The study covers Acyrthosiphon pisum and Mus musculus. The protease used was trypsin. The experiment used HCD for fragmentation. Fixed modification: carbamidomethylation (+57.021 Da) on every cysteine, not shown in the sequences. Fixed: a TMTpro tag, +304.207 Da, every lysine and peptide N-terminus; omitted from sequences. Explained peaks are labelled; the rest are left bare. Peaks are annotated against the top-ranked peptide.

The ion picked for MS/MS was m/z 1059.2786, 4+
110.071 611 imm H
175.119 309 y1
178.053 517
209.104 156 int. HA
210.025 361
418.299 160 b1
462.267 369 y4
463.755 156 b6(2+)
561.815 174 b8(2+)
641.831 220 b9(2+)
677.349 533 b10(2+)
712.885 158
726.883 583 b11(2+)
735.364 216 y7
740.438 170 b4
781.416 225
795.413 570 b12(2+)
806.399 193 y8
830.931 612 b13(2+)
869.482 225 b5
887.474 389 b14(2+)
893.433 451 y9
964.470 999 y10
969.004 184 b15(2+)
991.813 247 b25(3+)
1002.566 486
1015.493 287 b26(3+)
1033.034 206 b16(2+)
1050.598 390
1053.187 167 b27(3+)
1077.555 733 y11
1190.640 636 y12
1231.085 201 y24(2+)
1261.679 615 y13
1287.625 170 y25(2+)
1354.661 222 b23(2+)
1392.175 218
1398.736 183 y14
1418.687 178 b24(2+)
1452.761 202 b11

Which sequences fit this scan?
LQGHEGPVCAVHAIYQSGPSEGEQHALIASAASDSTVR (confidence 0.99)

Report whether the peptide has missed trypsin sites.
None.

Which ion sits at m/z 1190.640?
The peak at m/z 1190.640 belongs to y12, i.e. the last 12 residues (LIASAASDSTVR), charge 1+.